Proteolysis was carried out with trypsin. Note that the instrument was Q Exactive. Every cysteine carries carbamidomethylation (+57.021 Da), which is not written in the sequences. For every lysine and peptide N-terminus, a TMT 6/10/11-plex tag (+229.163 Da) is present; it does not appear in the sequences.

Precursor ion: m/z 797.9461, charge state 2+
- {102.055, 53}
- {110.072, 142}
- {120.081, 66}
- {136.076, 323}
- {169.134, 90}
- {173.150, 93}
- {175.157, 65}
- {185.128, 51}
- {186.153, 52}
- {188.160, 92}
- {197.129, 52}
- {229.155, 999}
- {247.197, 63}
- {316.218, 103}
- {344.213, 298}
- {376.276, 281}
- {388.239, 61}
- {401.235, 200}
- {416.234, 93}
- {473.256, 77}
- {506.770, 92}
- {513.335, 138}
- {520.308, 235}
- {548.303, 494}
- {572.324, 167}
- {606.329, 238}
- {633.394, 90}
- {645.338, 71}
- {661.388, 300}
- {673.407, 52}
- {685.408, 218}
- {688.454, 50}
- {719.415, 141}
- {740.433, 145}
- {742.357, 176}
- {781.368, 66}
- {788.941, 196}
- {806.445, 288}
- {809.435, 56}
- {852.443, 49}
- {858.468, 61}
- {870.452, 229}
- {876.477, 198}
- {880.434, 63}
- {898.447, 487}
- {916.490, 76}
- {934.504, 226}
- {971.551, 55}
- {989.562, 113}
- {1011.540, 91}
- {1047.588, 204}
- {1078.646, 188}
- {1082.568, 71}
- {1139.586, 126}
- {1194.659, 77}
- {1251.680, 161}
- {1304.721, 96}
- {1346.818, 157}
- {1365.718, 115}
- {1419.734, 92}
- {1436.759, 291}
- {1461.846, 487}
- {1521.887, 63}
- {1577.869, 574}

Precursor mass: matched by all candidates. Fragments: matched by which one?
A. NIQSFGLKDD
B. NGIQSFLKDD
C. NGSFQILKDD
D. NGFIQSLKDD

Result: D, NGFIQSLKDD. Matched b and y ions stand at 8 for A, 10 for B, 10 for C and 15 for D.

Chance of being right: 99%
Matched peaks: [(606.329, "y3"), (719.415, "y4"), (806.445, "y5"), (934.504, "y6"), (1047.588, "y7"), (1194.659, "y8"), (1251.680, "y9"), (344.213, "b1"), (401.235, "b2"), (548.303, "b3"), (661.388, "b4"), (876.477, "b6"), (989.562, "b7"), (1346.818, "b8"), (1461.846, "b9"), (916.490, "y6-H2O"), (858.468, "b6-H2O"), (971.551, "b7-H2O"), (316.218, "a1"), (520.308, "a3"), (633.394, "a4"), (788.941, "parent-H2O^2"), (673.407, "internal-SLKD"), (120.081, "imm. F")]